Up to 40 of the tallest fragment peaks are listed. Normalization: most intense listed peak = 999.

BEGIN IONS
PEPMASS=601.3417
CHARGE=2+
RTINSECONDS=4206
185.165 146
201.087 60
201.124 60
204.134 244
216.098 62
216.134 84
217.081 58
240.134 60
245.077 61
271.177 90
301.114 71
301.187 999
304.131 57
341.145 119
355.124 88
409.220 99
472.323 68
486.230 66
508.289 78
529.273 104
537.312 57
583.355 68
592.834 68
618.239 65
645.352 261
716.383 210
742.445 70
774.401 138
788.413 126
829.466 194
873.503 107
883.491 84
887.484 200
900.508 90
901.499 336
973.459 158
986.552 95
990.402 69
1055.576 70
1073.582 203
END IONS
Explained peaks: 204.13 is y_2, 216.13 is b_2, 217.08 is internal-ES, 301.19 is y_3, 592.83 is prec-17^2+, 645.35 is y_7, 774.40 is y_8, 788.41 is b_8, 873.50 is a_9, 883.49 is b_9-18, 887.48 is y_9, 901.50 is b_9, 986.55 is y_10, 1055.58 is b_11, 1073.58 is y_11
ID: KSVLESSGLPGK, 99%
Mods: none
Matched intensity: 58%
Cleavages seen: 9 of 11
Measured neutral mass: 1200.669 Da

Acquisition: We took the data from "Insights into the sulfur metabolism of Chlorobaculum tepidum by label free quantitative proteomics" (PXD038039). Biological source: Chlorobaculum tepidum TLS. Label-free proteomics of the green sulfur bacterium Chlorobaculum tepidum at different metabolic states: sulfur production (10 h), start (20 h) and end (40 h) of sulfur consumption after incubation. Whole cell lysates and purified extracellular sulfur globules were analysed. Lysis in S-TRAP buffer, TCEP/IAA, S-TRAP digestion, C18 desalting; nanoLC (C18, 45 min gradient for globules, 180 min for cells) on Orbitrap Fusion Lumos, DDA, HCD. Sample conditions: material: whole cell lysate; time: 20 hours post incubation. Proteins were proteolysed with trypsin. Ions fragmented via HCD.